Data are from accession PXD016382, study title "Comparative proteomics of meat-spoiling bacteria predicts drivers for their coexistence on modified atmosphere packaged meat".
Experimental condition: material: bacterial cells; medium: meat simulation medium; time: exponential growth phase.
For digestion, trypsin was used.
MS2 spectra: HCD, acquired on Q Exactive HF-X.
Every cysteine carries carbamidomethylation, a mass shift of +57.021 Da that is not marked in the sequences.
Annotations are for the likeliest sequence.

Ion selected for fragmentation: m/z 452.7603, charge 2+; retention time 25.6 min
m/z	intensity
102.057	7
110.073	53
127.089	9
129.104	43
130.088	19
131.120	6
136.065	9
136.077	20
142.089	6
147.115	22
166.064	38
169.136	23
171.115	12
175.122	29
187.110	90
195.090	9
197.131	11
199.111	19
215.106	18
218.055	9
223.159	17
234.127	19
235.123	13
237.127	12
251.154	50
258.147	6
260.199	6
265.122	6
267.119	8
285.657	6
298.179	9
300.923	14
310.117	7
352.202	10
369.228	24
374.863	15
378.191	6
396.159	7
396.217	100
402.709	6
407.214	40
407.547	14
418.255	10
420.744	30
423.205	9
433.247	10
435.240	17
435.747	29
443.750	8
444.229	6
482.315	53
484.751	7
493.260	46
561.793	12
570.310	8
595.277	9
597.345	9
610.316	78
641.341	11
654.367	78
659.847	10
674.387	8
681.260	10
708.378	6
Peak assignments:
175.122 y1+
369.228 y3+
482.315 y4+
597.345 y5+
654.367 y6+
396.217 y7++
251.154 b2+
423.205 b4+
352.202 y3-NH3+
223.159 a2+
443.750 precursor-H2O++
310.117 HGD internal
110.073 imm. H
Suggested sequence: IHGDIPPR
Assignment confidence: 0.99
Other contenders: nothing close
Monoisotopic mass: 903.4926 Da; Explained intensity: 34%; Taxon: Carnobacterium maltaromaticum; Residues the ladder does not order: none